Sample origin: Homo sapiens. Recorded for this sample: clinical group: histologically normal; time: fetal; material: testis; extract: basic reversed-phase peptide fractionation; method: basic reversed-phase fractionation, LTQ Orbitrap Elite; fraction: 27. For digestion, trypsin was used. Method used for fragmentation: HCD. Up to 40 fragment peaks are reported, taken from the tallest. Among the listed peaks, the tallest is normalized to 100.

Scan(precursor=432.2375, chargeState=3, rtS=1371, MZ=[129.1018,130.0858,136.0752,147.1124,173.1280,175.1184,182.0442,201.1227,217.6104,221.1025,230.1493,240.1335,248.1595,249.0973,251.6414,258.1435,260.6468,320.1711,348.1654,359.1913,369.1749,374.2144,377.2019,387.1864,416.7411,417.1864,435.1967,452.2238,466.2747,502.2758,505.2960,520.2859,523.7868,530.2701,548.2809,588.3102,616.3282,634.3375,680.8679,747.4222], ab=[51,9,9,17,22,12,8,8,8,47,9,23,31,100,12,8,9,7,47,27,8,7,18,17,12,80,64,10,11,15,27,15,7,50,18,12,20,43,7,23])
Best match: (pyro)-QHVSIIEKETK
Confidence: 0.99
Elemental formula: C57H95N15O19 | Theoretical neutral mass: 1293.6929 Da | Mass error: -1.7 ppm | Share of listed intensity explained: 86% | Bond coverage: 9 of 10 | Protein match: Lanosterol 14-alpha demethylase (CYP51A1, Q16850) | Residues: 176-186 | Measured neutral mass: 1293.691 Da
Fragment ions: 129.1018 y1-H2O, 130.0858 y1-NH3, 147.1124 y1, 173.1280 internal SI-CO, 201.1227 internal SI, 221.1025 a2, 230.1493 y2-H2O, 240.1335 internal EK-H2O, 248.1595 y2, 249.0973 b2, 258.1435 internal EK, 320.1711 a3, 348.1654 b3, 359.1913 y3-H2O, 369.1749 internal EKE-H2O, 374.2144 y6++, 377.2019 y3, 387.1864 internal EKE, 417.1864 b4-H2O, 435.1967 b4, 505.2960 y4, 520.2859 a5, 530.2701 b5-H2O, 548.2809 b5, 616.3282 y5-H2O, 634.3375 y5, 747.4222 y6